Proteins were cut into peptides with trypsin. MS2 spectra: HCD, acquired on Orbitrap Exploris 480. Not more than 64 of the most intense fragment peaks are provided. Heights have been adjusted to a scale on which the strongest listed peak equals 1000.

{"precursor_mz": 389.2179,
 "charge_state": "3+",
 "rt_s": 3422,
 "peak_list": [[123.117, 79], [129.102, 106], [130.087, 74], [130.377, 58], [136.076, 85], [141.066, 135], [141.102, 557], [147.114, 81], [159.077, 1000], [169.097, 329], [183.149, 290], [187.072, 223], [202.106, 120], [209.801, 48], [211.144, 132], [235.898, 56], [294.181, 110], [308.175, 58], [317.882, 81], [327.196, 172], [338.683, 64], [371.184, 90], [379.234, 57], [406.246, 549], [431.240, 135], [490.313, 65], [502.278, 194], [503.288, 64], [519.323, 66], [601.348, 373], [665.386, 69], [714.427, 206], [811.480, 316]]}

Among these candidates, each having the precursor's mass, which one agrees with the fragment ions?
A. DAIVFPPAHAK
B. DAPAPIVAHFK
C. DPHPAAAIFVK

Choice B, DAPAPIVAHFK. Count the b and y ions that match: 2 for A, 9 for B and 1 for C.

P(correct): 0.99
Peak assignments:
| m/z | ion |
|---|---|
| 129.102 | y1-H2O |
| 130.087 | y1-NH3 |
| 141.102 | int AP-CO |
| 147.114 | y1 |
| 159.077 | a2 |
| 169.097 | int AP |
| 183.149 | int PI-CO |
| 187.072 | b2 |
| 211.144 | int PI |
| 294.181 | y2 |
| 308.175 | int VAH |
| 327.196 | y9+++ |
| 379.234 | int PAPI |
| 406.246 | y7++ |
| 431.240 | y3 |
| 502.278 | y4 |
| 601.348 | y5 |
| 714.427 | y6 |
| 811.480 | y7 |